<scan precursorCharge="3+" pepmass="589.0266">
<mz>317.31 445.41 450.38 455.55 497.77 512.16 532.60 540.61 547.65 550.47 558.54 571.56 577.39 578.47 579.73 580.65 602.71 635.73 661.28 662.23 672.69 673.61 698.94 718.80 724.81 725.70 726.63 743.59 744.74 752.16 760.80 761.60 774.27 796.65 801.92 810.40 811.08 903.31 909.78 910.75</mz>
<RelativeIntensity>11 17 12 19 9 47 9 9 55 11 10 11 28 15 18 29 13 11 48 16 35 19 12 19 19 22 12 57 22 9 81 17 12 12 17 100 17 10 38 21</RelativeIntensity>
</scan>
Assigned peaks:
b17(2+): 810.40
b16(2+): 760.80
y7: 743.59
b12(2+): 547.65
b14(2+): 661.28
b11(2+): 512.16
b10: 909.78
y6: 672.69
y7+i: 744.74
b10+i: 910.75
b10(2+): 455.55
y6+i: 673.61
y4: 445.41
y3: 317.31
y5: 558.54
y5-18: 540.61
Rank 1: VPIVTTIAGGLANLQAVK
Reliability: 90%
Runners-up: none close
Mass error: +4.0 ppm
Matched intensity: 62%
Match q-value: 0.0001
Neutral mass: 1764.058 Da
Residues whose order the peaks leave open: V1-G10

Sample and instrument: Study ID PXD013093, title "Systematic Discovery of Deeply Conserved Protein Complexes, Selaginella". Sample: Selaginella moellendorffii. Recorded for this sample: run type: fraction series; material: green tissue; extract: native protein extract, size exclusion chromatography; fraction: SEC fraction 20. Digest: trypsin. These spectra were measured on Orbitrap Fusion Lumos. The fragment scans are low resolution (about ±0.5 m/z).